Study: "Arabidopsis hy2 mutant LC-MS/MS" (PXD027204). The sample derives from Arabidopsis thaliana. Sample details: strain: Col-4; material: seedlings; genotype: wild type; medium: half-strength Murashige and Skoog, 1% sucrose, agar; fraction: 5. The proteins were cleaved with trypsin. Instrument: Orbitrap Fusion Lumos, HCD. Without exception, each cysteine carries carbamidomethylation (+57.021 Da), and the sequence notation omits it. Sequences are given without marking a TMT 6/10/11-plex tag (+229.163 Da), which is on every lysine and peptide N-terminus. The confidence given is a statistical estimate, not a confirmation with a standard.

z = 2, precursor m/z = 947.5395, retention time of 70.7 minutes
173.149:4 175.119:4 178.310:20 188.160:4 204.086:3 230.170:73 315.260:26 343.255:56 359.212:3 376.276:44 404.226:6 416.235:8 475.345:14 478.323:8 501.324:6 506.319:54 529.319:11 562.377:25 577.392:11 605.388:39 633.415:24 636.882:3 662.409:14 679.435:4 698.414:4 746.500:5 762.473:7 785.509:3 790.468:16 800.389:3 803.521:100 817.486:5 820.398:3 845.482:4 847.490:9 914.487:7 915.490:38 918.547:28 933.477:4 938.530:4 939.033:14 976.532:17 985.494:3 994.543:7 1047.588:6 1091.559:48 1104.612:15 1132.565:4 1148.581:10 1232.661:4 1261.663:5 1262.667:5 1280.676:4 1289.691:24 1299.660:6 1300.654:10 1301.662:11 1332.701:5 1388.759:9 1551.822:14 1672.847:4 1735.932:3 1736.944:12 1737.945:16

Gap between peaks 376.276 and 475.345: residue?
Peak-to-peak difference 99.069; matches valine (V), residue mass 99.068.

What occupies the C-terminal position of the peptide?
Lysine (K)

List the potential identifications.
  IYVGQGEN(deam)GIASVK - firm, 99%

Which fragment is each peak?
tag ion 230.17
a1 315.26
b1 343.26
y1 376.28
y2 475.35
a2 478.32
b2 506.32
y3 562.38
a3 577.39
b3 605.39
y4 633.42
b4 662.41
y5 746.50
a5 762.47
y6-18 785.51
b5 790.47
y6 803.52
b6 847.49
y7 918.55
prec-18(2+) 938.53
prec-17(2+) 939.03
b7 976.53
y8 1047.59
b8 1091.56
y9 1104.61
b9 1148.58
y10 1232.66
b10 1261.66
b10 M+1 1262.67
y11 1289.69
b11 1332.70
y12 1388.76
y13 1551.82

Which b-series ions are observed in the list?
b1, b2, b3, b4, b5, b6, b7, b8, b9, b10 and b11.